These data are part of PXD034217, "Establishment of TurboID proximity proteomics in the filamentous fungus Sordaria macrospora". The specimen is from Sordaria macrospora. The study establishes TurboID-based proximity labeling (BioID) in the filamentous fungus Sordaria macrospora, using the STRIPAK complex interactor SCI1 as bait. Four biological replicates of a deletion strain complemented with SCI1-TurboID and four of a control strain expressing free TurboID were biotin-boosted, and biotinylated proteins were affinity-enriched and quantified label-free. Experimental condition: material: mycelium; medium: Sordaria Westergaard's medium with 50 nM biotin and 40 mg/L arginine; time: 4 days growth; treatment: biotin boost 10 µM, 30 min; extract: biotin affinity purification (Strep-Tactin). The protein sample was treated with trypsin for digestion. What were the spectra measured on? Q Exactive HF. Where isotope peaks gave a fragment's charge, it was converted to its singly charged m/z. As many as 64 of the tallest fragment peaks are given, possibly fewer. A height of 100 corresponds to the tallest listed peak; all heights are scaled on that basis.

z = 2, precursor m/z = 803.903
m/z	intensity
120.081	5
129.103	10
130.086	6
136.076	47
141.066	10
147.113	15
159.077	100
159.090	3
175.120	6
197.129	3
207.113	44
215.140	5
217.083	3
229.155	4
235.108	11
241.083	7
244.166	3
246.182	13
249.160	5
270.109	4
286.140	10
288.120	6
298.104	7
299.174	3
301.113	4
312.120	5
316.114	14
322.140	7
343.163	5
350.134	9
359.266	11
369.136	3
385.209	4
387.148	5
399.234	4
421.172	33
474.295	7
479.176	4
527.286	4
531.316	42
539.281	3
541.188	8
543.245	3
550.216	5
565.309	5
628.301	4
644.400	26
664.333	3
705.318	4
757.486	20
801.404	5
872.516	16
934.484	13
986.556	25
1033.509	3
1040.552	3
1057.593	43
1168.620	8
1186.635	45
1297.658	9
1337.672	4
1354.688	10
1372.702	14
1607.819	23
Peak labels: 147.113 y1 | 246.182 y2 | 359.266 y3 | 474.295 y4 | 531.316 y5 | 644.400 y6 | 757.486 y7 | 872.516 y8 | 986.556 y9 | 1057.593 y10 | 1186.635 y11 | 1372.702 y12 | 235.108 b2 | 421.172 b3 | 550.216 b4 | 129.103 y1-H2O | 130.086 y1-NH3 | 229.155 y2-NH3 | 1168.620 y11-H2O | 1354.688 y12-H2O | 207.113 a2 | 286.140 internal LGD | 288.120 internal E(cam)E-CO | 298.104 internal E(cam)E-H2O | 301.113 internal AND | 316.114 internal E(cam)E | 322.140 internal YE(cam)-CO | 343.163 internal NDL | 350.134 internal YE(cam) | 385.209 internal GDIV | 479.176 internal YE(cam)E | 136.076 imm Y
Plausible peptides:
1. AYE(cam)EANDLLGDIVK: 0.90
Chemical formula: C70H111N17O26; Monoisotopic mass: 1605.7886 Da; Backbone bonds with an ion: 12 of 13; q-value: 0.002; Protein's organism: Sordaria macrospora; Order not shown by the fragments: A1-Y2